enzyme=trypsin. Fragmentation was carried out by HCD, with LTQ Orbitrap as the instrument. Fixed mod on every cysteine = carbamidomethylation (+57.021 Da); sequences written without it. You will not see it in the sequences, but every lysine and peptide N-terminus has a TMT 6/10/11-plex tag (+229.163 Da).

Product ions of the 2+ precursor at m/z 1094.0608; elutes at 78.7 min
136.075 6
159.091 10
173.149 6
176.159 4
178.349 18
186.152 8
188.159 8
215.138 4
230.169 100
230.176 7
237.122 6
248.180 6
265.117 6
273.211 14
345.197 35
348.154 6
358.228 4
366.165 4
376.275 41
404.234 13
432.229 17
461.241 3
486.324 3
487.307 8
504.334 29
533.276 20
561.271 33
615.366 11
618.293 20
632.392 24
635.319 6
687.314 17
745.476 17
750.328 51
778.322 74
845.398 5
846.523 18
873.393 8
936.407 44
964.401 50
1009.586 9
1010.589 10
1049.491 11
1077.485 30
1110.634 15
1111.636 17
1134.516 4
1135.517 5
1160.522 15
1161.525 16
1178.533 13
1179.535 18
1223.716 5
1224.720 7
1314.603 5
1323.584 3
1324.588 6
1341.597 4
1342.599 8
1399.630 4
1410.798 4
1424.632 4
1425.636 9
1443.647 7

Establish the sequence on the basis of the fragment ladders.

Charge 2+ and m/z 1094.0608 put the neutral mass of the precursor at 2186.107 Da.

Take water plus a proton (19.018) as the start and read the y series from the C-terminus:
y1 376.275: +357.257 = K(+229.16)
y2 504.334: +128.059 = Q
y3 632.392: +128.058 = Q
y4 745.476: +113.084 = L/I
y5 846.523: +101.047 = T
y6 1009.586: +163.063 = Y
y7 1110.634: +101.048 = T
y8 1223.716: +113.082 = L/I
Gap between the last y ion and the whole peptide (MH+): 963.40 = residues not identified by this step

b series from the N-terminal end, starting value H+ (1.007):
b1 345.197: +344.190 = D with the terminal +229.16
b2 432.229: +87.032 = S
b3 561.271: +129.042 = E
b4 618.293: +57.022 = G
b5 778.322: +160.029 = C(+57.02)
b6 964.401: +186.079 = W
b7 1077.485: +113.084 = L/I
b8 1178.533: +101.048 = T
b9 1341.597: +163.064 = Y

It matches DSEGCWITYTLQQK, which is 2186.108 Da by calculation. Note that the steps do not separate L from I.

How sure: near certain
Matched peaks:
| m/z | ion |
|---|---|
| 136.075 | imm(Y) |
| 159.091 | imm(W) |
| 215.138 | int. IT |
| 230.169 | intact tag |
| 237.122 | int. TY-CO |
| 265.117 | int. TY |
| 345.197 | b1 |
| 348.154 | int. TYT-H2O |
| 366.165 | int. TYT |
| 376.275 | y1 |
| 404.234 | a2 |
| 432.229 | b2 |
| 486.324 | y2-H2O |
| 487.307 | y2-NH3 |
| 504.334 | y2 |
| 533.276 | a3 |
| 561.271 | b3 |
| 615.366 | y3-NH3 |
| 618.293 | b4 |
| 632.392 | y3 |
| 745.476 | y4 |
| 750.328 | a5 |
| 778.322 | b5 |
| 846.523 | y5 |
| 936.407 | a6 |
| 964.401 | b6 |
| 1009.586 | y6 |
| 1010.589 | y6 isotope |
| 1049.491 | a7 |
| 1077.485 | b7 |
| 1110.634 | y7 |
| 1111.636 | y7 isotope |
| 1160.522 | b8-H2O |
| 1161.525 | b8-H2O isotope |
| 1178.533 | b8 |
| 1179.535 | b8 isotope |
| 1223.716 | y8 |
| 1224.720 | y8 isotope |
| 1323.584 | b9-H2O |
| 1341.597 | b9 |
| 1424.632 | b10-H2O |